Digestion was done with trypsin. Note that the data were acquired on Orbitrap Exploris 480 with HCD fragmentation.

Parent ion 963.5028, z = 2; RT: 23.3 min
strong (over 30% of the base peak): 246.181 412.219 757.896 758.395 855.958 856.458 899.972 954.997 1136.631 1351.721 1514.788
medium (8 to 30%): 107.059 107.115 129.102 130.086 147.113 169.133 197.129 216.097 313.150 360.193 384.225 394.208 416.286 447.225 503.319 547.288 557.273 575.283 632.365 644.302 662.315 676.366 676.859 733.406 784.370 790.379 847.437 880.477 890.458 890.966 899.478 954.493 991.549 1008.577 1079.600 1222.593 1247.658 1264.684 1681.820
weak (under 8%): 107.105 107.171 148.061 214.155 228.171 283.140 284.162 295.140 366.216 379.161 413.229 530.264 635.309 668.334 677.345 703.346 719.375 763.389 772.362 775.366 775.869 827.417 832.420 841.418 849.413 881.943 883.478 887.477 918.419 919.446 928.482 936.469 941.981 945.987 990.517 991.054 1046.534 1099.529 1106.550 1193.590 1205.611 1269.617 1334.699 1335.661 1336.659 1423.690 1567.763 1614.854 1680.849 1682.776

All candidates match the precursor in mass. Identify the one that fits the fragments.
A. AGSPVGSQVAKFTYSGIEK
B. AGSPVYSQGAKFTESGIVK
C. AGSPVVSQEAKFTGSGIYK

B - AGSPVYSQGAKFTESGIVK. The counts of b and y ions that match are 9 for A, 31 for B and 9 for C.

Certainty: confident
Peak annotations: 129.102 = y1-H2O, 130.086 = y1-NH3, 147.113 = y1, 169.133 = int(PV-CO), 197.129 = int(PV), 216.097 = b3, 228.171 = y2-H2O, 246.181 = y2, 284.162 = int(SPV), 295.140 = b4-H2O, 313.150 = b4, 360.193 = int(PVY), 379.161 = int(YSQ), 384.225 = a5, 394.208 = b5-H2O, 412.219 = b5, 416.286 = y4, 447.225 = int(SPVY), 503.319 = y5, 547.288 = a6, 557.273 = b6-H2O, 575.283 = b6, 632.365 = y6, 644.302 = b7-H2O, 662.315 = b7, 676.366 = y13^2, 703.346 = b14-H2O^2, 733.406 = y7, 757.896 = y14^2, 758.395 = y14^2+i, 772.362 = b8-H2O, 775.366 = b16-H2O^2, 775.869 = b16-NH3^2, 784.370 = b16^2, 790.379 = b8, 847.437 = y16-NH3^2, 855.958 = y16^2, 856.458 = y16^2+i, 880.477 = y8, 881.943 = b18-NH3^2, 890.458 = b18^2, 890.966 = y17-NH3^2, 899.478 = y17^2, 918.419 = b10, 954.493 = prec-H2O^2, 954.997 = prec-NH3^2, 991.549 = y9-NH3, 1008.577 = y9, 1046.534 = b11, 1079.600 = y10, 1136.631 = y11, 1193.590 = b12, 1247.658 = y12-NH3, 1264.684 = y12, 1334.699 = y13-NH3, 1351.721 = y13, 1423.690 = b14, 1514.788 = y14, 1567.763 = b16, 1680.849 = b17